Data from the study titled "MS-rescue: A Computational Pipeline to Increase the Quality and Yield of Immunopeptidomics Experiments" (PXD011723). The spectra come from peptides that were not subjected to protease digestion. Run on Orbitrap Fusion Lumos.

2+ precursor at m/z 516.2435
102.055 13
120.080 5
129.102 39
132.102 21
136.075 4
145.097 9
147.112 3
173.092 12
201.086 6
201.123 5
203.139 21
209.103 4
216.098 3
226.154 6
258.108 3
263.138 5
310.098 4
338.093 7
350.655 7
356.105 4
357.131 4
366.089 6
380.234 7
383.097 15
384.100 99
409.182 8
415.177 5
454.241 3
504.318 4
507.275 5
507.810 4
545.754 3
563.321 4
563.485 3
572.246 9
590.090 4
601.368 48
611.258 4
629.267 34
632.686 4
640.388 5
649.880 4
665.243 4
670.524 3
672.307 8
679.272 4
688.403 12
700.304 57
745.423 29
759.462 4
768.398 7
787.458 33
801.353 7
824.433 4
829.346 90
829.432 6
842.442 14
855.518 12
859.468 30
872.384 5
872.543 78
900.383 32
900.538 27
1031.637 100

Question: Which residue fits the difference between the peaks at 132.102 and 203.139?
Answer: Peak-to-peak difference 71.037; matches alanine (A), residue mass 71.037.

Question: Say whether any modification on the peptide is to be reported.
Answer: Negative.

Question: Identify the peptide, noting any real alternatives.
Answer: HAAEYGAEAL
Conf.: 99%

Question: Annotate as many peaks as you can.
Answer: 132.102 y1, 203.139 y2, 209.103 b2, 409.182 b4, 572.246 b5, 629.267 b6, 700.304 b7, 350.655 b7++, 829.346 b8, 415.177 b8++, 900.383 b9, 611.258 b6-H2O, 672.307 a7, 801.353 a8, 872.384 a9, 258.108 GAE internal, 102.055 imm E, 136.075 imm Y